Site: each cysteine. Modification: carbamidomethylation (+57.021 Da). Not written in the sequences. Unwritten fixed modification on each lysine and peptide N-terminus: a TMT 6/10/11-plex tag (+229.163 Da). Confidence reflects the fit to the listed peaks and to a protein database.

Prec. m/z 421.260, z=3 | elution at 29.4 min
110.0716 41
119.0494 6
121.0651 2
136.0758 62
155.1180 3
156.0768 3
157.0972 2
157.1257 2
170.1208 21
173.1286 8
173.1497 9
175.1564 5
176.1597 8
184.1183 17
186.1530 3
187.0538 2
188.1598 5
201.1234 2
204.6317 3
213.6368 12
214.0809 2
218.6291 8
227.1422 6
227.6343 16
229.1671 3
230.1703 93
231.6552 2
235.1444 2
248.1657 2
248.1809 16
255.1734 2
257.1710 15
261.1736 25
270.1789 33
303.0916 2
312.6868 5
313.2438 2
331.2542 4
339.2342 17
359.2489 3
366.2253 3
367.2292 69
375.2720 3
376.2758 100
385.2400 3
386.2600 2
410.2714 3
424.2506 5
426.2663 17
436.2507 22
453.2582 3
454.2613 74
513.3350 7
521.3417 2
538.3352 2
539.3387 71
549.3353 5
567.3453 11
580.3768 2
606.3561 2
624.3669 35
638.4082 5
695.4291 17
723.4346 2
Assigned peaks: 376.2758 [y1 +K], 539.3387 [y2 +Y], 638.4082 [y3 +V], 695.4291 [y4 +G], 367.2292 [b1 +H], 184.1183 [b1++], 454.2613 [b2 +S], 227.6343 [b2++], 567.3453 [b3 +I], 624.3669 [b4 +G], 312.6868 [b4++], 723.4346 [b5 +V], 359.2489 [y1-NH3], 436.2507 [b2-H2O], 218.6291 [b2-H2O++], 549.3353 [b3-H2O], 606.3561 [b4-H2O], 339.2342 [a1], 426.2663 [a2], 157.0972 [int. GV], 173.1286 [int. SI-CO], 201.1234 [int. SI], 270.1789 [int. IGV], 110.0716 [imm. H], 136.0758 [imm. Y], 230.1703 [tag ion]
Candidate: HSIGVYK 99%
Chemical formula: C53[13C]8H98N12[15N]2O14; Monoisotopic mass: 1260.7596 Da; Backbone bonds with an ion: 6 of 6; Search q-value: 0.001; Organism: Plasmodium falciparum; Order not shown by the fragments: none

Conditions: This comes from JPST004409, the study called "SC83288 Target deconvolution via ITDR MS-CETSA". Species sampled: Plasmodium falciparum. Digestion enzyme: trypsin. Fragmentation was carried out by HCD, with Q Exactive as the instrument.